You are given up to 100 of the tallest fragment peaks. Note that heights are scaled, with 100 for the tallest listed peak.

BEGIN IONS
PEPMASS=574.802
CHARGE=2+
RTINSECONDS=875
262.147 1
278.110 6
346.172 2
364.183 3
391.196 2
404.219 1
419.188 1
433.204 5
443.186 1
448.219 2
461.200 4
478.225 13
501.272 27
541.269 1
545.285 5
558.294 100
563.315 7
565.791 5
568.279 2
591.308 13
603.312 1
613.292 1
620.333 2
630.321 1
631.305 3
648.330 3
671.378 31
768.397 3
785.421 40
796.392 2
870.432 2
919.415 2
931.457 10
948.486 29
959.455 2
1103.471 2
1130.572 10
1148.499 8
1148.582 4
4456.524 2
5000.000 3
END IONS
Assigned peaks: 558.294 y6 | 785.421 y8 | 671.378 y7 | 948.486 y9 | 501.272 y5 | 478.225 b4 | 591.308 b5 | 931.457 y9-NH3 | 563.315 a5 | 278.110 int. YN | 565.791 precursor-H2O(2+) | 461.200 b4-NH3 | 768.397 y8-NH3 | 364.183 b3 | 631.305 b6-NH3 | 648.330 b6 | 620.333 a6 | 346.172 b3-H2O | 391.196 int. LYN | 870.432 b9-NH3 | 541.269 y6-NH3 | 404.219 y4 | 262.147 y2 | 630.321 b6-H2O
Peptide matches:
- SLYNIGPAASR - 99%
Modified residues: none
Calculated monoisotopic mass: 1147.5986 Da
Explained intensity: 85%
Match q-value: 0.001
Specificity: one end was not made by the enzyme
Residues whose order the peaks leave open: S1-L2, S10-R11

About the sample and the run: The protease here was trypsin. Instrument: timsTOF Pro (fragmentation by CID).